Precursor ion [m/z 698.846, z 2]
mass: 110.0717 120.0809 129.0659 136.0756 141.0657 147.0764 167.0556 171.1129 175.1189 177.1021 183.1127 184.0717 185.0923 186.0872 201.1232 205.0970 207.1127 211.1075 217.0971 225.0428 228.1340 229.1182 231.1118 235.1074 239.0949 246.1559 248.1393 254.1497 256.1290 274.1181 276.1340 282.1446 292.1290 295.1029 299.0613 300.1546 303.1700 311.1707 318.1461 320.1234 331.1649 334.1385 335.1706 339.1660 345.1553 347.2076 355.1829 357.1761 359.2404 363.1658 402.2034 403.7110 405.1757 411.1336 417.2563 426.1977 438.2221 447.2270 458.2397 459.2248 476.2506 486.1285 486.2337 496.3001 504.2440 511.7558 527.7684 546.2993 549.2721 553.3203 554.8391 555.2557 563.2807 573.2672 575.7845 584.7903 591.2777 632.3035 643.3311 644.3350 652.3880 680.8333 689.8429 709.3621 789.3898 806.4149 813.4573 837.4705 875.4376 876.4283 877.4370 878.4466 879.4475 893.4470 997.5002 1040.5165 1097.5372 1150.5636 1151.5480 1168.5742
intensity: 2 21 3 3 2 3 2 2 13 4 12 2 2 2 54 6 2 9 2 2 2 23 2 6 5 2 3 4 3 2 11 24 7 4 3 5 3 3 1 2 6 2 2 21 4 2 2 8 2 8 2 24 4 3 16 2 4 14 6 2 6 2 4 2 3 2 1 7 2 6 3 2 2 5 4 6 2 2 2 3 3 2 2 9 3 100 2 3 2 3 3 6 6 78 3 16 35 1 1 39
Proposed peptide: EVAGFSPYEK[GG]R
Conf.: secure
Intensity explained: 82% | Bonds covered: 9 of 10 | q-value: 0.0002 | Protein's organism: Phaffia rhodozyma | Measured neutral mass: 1395.677 Da
Fragment assignments: 175.1189 = y1; 417.2563 = y2; 546.2993 = y3; 709.3621 = y4; 806.4149 = y5; 403.7110 = y5++; 893.4470 = y6; 447.2270 = y6++; 1040.5165 = y7; 1097.5372 = y8; 549.2721 = y8++; 1168.5742 = y9; 584.7903 = y9++; 229.1182 = b2; 300.1546 = b3; 357.1761 = b4; 504.2440 = b5; 591.2777 = b6; 789.3898 = y5-NH3; 875.4376 = y6-H2O; 876.4283 = y6-NH3; 438.2221 = y6-H2O++; 511.7558 = y7-H2O++; 1150.5636 = y9-H2O; 1151.5480 = y9-NH3; 575.7845 = y9-H2O++; 211.1075 = b2-H2O; 282.1446 = b3-H2O; 339.1660 = b4-H2O; 486.2337 = b5-H2O; 573.2672 = b6-H2O; 201.1232 = a2; 476.2506 = a5; 563.2807 = a6; 689.8429 = parent-H2O++; 129.0659 = AG internal; 171.1129 = VA internal; 177.1021 = GF-CO internal; 185.0923 = SP internal; 205.0970 = GF internal; 207.1127 = FS-CO internal; 217.0971 = FS-H2O internal; 228.1340 = VAG internal; 235.1074 = FS internal; 274.1181 = GFS-H2O internal; 276.1340 = AGF internal; 292.1290 = GFS internal; 363.1658 = AGFS internal; 632.3035 = PYEK[GG] internal; 120.0809 = imm(F); 136.0756 = imm(Y); 877.4370 = y6-NH3 iso1

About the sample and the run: This sample is of Phaffia rhodozyma origin. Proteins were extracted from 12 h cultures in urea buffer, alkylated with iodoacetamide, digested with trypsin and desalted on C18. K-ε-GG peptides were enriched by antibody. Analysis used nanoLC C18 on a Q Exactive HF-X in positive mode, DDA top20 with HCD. Sample details: strain: CBS 6938; genotype: wild type; material: cells; time: 12 h culture; extract: K-ε-GG ubiquitin remnant peptide enrichment. Proteolysis: trypsin. Instrument: Q Exactive HF-X; fragmentation: HCD.